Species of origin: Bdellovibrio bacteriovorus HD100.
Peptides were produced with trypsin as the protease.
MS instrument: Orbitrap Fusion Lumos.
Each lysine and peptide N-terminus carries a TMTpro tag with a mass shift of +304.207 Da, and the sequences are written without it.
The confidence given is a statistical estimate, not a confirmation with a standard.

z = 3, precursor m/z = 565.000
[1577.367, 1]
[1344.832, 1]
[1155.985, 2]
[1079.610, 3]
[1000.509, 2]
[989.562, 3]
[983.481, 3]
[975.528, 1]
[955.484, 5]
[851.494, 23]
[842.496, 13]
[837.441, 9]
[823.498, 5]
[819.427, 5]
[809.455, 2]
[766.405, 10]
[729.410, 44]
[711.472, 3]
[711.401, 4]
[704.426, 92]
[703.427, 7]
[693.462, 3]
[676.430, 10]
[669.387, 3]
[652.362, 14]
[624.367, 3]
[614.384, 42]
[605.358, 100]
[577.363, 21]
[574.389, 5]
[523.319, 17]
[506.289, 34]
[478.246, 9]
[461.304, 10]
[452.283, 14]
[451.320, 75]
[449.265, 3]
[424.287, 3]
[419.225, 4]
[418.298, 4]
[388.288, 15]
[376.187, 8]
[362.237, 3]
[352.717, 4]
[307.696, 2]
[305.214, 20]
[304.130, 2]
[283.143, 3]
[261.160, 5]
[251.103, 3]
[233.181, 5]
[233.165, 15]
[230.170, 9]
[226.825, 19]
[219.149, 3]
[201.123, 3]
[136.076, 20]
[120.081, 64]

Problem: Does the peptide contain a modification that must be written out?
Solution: No, nothing to report.

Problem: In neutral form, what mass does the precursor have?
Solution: 1691.978 Da, from (m/z − 1.00728) × 3.

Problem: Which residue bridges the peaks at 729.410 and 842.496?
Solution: That is a gap of 113.086, so it matches leucine or isoleucine (L/I) (residue mass 113.084).

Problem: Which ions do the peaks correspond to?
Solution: y1 +K = 451.320, y2 +Y = 614.384, y2^2 = 307.696, y3 +D = 729.410, y4 +L = 842.496, y5 +F = 989.562, b1 +G = 362.237, b2 +S = 449.265, b3 +G = 506.289, b4 +V = 605.358, b5 +V = 704.426, b6 +F = 851.494, b8 +LD = 1079.610, y3-H2O = 711.401, a4 = 577.363, a5 = 676.430, a6 = 823.498, FL-CO internal = 233.165, FL internal = 261.160, FLD internal = 376.187, imm F = 120.081, imm Y = 136.076, tag ion = 305.214

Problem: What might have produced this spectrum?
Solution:
1) GSGVVFLDYK [high, 99%]

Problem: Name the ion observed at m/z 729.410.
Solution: Ion: y3. m/z: 729.410. Corresponds to the last 3 residues (DYK), charge 1+.